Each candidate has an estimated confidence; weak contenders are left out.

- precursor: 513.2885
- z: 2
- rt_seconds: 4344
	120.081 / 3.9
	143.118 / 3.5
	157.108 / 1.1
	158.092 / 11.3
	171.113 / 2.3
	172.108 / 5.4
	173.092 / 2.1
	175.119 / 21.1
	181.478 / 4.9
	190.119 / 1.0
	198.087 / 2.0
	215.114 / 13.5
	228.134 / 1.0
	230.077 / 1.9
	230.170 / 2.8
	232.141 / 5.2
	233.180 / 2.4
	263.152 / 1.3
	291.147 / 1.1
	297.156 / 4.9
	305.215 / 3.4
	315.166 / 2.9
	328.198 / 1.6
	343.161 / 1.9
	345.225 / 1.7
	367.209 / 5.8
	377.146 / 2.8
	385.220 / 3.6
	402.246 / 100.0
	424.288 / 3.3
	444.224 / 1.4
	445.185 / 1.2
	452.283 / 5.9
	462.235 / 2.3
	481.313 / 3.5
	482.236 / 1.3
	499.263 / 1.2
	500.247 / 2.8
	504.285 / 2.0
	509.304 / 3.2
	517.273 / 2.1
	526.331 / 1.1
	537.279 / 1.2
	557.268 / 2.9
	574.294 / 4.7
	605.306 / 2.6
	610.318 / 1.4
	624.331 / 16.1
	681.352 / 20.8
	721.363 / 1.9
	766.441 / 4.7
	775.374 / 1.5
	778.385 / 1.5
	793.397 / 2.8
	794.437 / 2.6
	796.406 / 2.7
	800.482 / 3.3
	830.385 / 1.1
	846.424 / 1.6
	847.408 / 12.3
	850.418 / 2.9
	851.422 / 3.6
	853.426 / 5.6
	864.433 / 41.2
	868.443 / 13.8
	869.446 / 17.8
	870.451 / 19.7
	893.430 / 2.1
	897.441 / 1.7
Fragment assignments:
y4 402.246
y1 175.119
b4 681.352
b3 624.331
y2-NH3 215.114
y1-NH3 158.092
b1 452.283
y2 232.141
a5 766.441
y6 574.294
imm. F 120.081
y4-NH3 385.220
a2 481.313
internal GI-CO 143.118
cleaved tag 305.215
a1 424.288
b2 509.304
y6-NH3 557.268
y5-NH3 500.247
b5 794.437
internal GI 171.113
y5 517.273
parent-H2O 2+ 504.285
internal GDGI 343.161
internal GDG 230.077
y3 345.225
y3-NH3 328.198
y5-H2O 499.263
y1-H2O 157.108
internal GIG 228.134
ID: [TMTpro]-FGDGIGR
Confidence: high, 99%
Could also be: none close
Modifications: a TMTpro tag on the N-terminus; Formula: C39[13C]7H73N11[15N]2O13; Precursor mass error: -0.2 ppm; Cleavages seen: 6 of 6

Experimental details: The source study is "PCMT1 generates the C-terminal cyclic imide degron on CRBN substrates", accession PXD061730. The study covers Homo sapiens and Mus musculus. Sample conditions: run type: fraction series; material: hippocampus; tmt channels: wild type and Crbn knockout mice (4 each); fraction: 7. The digest was prepared with trypsin. MS/MS on Orbitrap Eclipse, fragmentation by HCD.